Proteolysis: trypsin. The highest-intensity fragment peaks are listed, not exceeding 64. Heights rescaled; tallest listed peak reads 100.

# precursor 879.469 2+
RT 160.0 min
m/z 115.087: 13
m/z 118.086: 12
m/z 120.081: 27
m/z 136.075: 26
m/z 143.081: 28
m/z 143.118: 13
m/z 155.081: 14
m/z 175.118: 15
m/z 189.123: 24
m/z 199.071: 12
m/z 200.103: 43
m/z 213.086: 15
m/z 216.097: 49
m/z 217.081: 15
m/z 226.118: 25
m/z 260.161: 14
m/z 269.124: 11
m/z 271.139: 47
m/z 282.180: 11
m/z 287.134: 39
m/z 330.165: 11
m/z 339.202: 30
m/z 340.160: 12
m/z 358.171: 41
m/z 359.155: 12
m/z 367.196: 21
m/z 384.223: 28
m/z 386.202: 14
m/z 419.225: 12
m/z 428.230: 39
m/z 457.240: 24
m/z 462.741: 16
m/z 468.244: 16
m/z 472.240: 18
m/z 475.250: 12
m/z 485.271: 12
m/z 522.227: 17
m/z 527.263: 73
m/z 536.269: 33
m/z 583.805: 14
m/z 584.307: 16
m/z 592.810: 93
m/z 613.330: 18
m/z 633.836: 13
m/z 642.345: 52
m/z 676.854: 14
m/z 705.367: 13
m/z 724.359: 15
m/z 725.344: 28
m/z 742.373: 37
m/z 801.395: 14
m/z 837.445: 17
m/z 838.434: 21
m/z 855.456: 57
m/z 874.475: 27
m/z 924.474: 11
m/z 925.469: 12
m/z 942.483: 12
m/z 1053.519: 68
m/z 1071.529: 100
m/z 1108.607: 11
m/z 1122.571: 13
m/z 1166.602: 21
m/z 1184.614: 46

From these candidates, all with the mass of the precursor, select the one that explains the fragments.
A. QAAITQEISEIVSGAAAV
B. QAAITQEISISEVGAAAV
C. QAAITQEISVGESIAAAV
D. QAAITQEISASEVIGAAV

A, i.e. QAAITQEISEIVSGAAAV. Ion types: b and y; matched: 14 for A, 11 for B, 11 for C and 11 for D.

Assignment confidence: 99%
Fragment ions:
| m/z | ion |
|---|---|
| 115.09 | AA-CO internal |
| 118.09 | y1+ |
| 143.08 | AA internal |
| 189.12 | y2+ |
| 199.07 | SE-H2O internal |
| 200.10 | b2+ |
| 216.10 | SGA internal |
| 217.08 | SE internal |
| 260.16 | y3+ |
| 271.14 | b3+ |
| 287.13 | SGAA internal |
| 330.17 | EIS internal |
| 359.16 | TQE internal |
| 367.20 | b4-NH3+ |
| 384.22 | b4+ |
| 457.24 | y6-H2O+ |
| 468.24 | b5-NH3+ |
| 472.24 | ITQE internal |
| 475.25 | y6+ |
| 485.27 | b5+ |
| 613.33 | b6+ |
| 724.36 | b7-H2O+ |
| 725.34 | b7-NH3+ |
| 742.37 | b7+ |
| 837.45 | b8-H2O+ |
| 838.43 | b8-NH3+ |
| 855.46 | b8+ |
| 924.47 | b9-H2O+ |
| 925.47 | b9-NH3+ |
| 942.48 | b9+ |
| 1053.52 | b10-H2O+ |
| 1071.53 | b10+ |
| 1166.60 | b11-H2O+ |
| 1184.61 | b11+ |